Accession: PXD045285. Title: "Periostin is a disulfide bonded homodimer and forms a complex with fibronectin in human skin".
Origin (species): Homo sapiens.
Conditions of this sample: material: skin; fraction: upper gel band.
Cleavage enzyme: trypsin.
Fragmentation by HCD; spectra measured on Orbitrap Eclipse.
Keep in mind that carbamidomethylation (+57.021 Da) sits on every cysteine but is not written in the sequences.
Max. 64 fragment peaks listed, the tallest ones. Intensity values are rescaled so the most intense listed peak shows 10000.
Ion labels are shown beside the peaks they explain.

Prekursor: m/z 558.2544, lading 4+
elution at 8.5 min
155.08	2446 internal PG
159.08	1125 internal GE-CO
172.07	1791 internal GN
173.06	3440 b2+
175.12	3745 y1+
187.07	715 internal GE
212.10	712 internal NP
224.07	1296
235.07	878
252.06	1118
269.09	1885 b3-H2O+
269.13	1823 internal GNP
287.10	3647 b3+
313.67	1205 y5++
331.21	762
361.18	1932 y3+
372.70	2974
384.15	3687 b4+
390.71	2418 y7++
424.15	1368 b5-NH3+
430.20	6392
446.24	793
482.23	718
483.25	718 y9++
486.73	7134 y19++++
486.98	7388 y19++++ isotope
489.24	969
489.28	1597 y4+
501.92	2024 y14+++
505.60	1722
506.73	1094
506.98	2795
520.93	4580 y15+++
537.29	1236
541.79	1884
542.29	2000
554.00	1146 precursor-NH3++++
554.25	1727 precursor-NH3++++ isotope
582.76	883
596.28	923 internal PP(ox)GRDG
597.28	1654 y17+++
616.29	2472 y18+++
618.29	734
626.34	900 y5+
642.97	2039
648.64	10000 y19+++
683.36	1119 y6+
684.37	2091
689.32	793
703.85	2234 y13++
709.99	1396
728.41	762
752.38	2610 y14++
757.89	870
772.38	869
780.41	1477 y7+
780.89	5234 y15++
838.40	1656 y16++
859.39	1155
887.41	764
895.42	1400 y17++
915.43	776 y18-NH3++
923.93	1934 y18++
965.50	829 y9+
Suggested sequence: DGNPGNDGPP(ox)GRDGQPGHKGER
Estimated confidence: leaning, 70%
Observed mass: 2228.988 Da